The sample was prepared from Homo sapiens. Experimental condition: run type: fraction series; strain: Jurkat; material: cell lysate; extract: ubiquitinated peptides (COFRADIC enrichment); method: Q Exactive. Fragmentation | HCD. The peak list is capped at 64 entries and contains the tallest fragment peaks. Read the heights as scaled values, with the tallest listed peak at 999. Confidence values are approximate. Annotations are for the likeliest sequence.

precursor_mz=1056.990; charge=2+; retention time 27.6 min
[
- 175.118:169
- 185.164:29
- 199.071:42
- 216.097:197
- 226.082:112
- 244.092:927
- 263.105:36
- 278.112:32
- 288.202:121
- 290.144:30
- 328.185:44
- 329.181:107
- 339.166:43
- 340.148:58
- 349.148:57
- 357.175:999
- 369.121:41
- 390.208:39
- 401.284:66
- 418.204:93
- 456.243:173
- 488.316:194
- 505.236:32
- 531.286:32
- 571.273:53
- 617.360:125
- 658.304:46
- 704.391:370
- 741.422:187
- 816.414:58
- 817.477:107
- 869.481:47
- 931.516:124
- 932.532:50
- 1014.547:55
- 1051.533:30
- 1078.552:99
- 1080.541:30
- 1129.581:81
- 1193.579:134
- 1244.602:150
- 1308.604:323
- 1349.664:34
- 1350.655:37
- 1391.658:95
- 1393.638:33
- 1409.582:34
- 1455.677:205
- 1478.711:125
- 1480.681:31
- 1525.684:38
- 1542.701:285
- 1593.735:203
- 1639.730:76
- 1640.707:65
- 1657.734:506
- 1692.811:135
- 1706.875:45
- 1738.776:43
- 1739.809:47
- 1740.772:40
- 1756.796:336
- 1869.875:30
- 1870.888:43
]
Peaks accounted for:
  357.175 b3
  244.092 b2
  1657.734 y14
  704.391 y6
  1756.796 y15
  1308.604 y11
  1542.701 y13
  1455.677 y12
  1593.735 y14-CH4SO
  216.097 a2
  488.316 y4
  456.243 b4
  175.118 y1
  1244.602 y11-CH4SO
  1193.579 y10
  1478.711 y13-CH4SO
  617.360 y5
  931.516 y8
  288.202 y2
  226.082 b2-H2O
  817.477 y7
  329.181 a3
  1078.552 y9
  1129.581 y10-CH4SO
  1639.730 y14-H2O
  401.284 y3
  1640.707 y14-NH3
  340.148 b3-NH3
  1014.547 y9-CH4SO
  571.273 b5
  658.304 b6
  328.185 int. IVD
  339.166 b3-H2O
  1738.776 y15-H2O
  1870.888 y16 13C
  1525.684 y13-NH3
  1409.582 b12
  1869.875 y16
Sequence: NEIVDSFDDM(+15.99)NLSESLLR
Confidence: 99%
Runners-up: none found
Mods: oxidation on M10
Chemical formula: C88H141N23O35S
Share of listed intensity explained: 83%
Backbone bonds with an ion: 16 of 17
Taxon: Homo sapiens
Neutral mass: 2111.965 Da
Order taken from the database: N1-E2